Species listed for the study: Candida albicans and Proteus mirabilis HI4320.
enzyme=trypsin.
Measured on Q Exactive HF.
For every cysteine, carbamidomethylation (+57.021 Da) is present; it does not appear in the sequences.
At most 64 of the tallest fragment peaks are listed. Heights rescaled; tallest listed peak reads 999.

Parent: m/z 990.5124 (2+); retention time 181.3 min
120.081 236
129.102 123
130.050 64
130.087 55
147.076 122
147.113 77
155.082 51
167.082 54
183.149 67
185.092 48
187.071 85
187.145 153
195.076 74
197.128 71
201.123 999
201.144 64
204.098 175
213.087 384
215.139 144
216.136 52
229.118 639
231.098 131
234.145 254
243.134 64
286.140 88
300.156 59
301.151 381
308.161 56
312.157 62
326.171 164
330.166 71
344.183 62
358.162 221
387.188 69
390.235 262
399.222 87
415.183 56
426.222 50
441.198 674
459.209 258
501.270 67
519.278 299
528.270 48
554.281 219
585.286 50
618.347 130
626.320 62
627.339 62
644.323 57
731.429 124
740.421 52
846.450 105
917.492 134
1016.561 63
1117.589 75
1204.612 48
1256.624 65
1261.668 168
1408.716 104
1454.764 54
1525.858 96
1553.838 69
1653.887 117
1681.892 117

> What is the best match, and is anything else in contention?
#1 DIETLFGSTVADLVEGVSK: 0.99

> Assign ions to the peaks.
201.123 = a2, 441.198 = b4-H2O, 229.118 = b2, 213.087 = int ET-H2O, 519.278 = y5, 390.235 = y4, 459.209 = b4, 234.145 = y2, 120.081 = imm F, 358.162 = b3, 554.281 = b5-H2O, 1261.668 = y13, 326.171 = int IET-H2O, 187.145 = int TL-CO, 215.139 = int TL, 917.492 = y9, 231.098 = int ET, 618.347 = y6, 731.429 = y7, 129.102 = y1-H2O, 846.450 = y8, 286.140 = int VAD, 399.222 = int VADL, 187.071 = int AD, 147.113 = y1, 197.128 = int TL-H2O, 330.166 = a3, 387.188 = int TVAD, 501.270 = y5-H2O, 243.134 = int IE, 1016.561 = y10, 344.183 = int IET, 300.156 = int ADL, 130.087 = y1-NH3, 216.136 = y2-H2O

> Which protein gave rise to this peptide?
guanosine-3',5'-bis(diphosphate) 3'-diphosphatase (spoT, B4EZA4, Proteus mirabilis), residues 84 to 102.

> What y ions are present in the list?
y1, y2, y4, y5, y6, y7, y8, y9, y10 and y13.